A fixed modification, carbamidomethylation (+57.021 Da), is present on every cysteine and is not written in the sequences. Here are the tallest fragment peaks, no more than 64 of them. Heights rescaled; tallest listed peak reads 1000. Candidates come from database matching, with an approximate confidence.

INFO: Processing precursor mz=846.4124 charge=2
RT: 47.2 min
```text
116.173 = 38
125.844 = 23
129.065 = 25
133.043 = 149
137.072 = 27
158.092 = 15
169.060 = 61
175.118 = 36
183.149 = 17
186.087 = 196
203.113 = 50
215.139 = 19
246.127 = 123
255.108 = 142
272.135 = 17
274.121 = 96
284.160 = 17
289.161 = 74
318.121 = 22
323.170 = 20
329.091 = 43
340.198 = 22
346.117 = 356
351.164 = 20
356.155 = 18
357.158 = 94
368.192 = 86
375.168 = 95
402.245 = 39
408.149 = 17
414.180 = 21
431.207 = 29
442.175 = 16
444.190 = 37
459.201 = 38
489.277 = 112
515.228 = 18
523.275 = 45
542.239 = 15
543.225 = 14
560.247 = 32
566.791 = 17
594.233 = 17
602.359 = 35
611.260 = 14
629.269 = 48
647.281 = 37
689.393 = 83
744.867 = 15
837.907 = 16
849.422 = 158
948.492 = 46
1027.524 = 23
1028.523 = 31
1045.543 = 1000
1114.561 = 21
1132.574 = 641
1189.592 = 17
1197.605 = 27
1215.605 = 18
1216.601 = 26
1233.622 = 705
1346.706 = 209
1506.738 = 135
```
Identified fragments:
1045.543  y9+
1233.622  y11+
1132.574  y10+
346.117  b3+
1346.706  y12+
186.087  b2+
849.422  y7+
133.043  imm C(cam)
1506.738  y13+
246.127  int(CL-CO)
489.277  y4+
274.121  int(CL)
375.168  int(CLT)
357.158  int(PVC)
689.393  y6+
289.161  y2+
169.060  b2-NH3+
629.269  b6-H2O+
948.492  y8+
523.275  y9++
329.091  b3-NH3+
402.245  y3+
459.201  b4+
444.190  int(SPVC)
647.281  b6+
175.118  y1+
602.359  y5+
560.247  b5+
1028.523  y9-NH3+
431.207  a4+
1216.601  y11-NH3+
1027.524  y9-H2O+
318.121  a3+
1114.561  y10-H2O+
215.139  int(LT)
1215.605  y11-H2O+
284.160  int(SPV)
272.135  y2-NH3+
566.791  y10++
442.175  b4-NH3+
542.239  b5-H2O+
158.092  a2+
744.867  y13-H2O++
543.225  b5-NH3+
Proposed peptide: GQCLTSPVCSLSINR (99%)
Elemental formula: C68H118N22O24S2 | Error: -1.7 ppm | Matched intensity: 89% | Cleavages seen: 13 of 14 | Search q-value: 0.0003 | Protein match: (rape) hypothetical protein (DARMORV10_C09P69300.1, A0A816JCF4) | Protein positions: 142-156 | Order not fixed by the main ion series: G1-Q2

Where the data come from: Conditions of this sample: organism: Brassica napus; material: rapeseed protein isolate; extract: alkaline extraction, acid precipitation, soluble at pH 7.2, ultrafiltration 3 kDa. enzyme=trypsin. Fragment spectra were generated by HCD and measured on Orbitrap Exploris 480.